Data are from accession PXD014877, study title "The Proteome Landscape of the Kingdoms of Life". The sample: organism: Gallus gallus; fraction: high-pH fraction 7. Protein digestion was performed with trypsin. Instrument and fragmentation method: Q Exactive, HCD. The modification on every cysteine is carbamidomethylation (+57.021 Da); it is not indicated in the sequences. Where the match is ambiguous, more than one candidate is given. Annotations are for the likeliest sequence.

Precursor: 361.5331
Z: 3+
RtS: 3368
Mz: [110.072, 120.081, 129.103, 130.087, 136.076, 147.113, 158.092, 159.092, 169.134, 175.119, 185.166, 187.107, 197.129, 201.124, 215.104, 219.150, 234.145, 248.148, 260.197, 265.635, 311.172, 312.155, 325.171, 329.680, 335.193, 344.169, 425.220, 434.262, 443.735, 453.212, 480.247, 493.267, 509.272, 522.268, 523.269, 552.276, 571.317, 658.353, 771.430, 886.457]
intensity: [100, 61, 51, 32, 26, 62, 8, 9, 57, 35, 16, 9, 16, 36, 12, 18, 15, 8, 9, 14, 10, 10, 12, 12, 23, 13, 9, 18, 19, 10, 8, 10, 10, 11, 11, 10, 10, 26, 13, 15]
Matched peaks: 147.113: y1, 234.145: y2, 335.193: y3, 434.262: y4, 571.317: y5, 658.353: y6, 329.680: y6++, 771.430: y7, 886.457: y8, 443.735: y8++, 493.267: y9++, 197.129: b2, 312.155: b3, 325.171: b6++, 129.103: y1-H2O, 130.087: y1-NH3, 159.092: y3-H2O++, 169.134: a2, 187.107: VD-CO internal, 201.124: LS internal, 215.104: VD internal, 453.212: DLSH internal, 110.072: immonium H
Potential peptides:
1. PVDLSHVTSK - firm, 99%
PTMs: none | Elemental formula: C47H79N13O16 | Matched intensity: 68% | Bonds covered: 9 of 9 | Precursor neutral mass: 1081.577 Da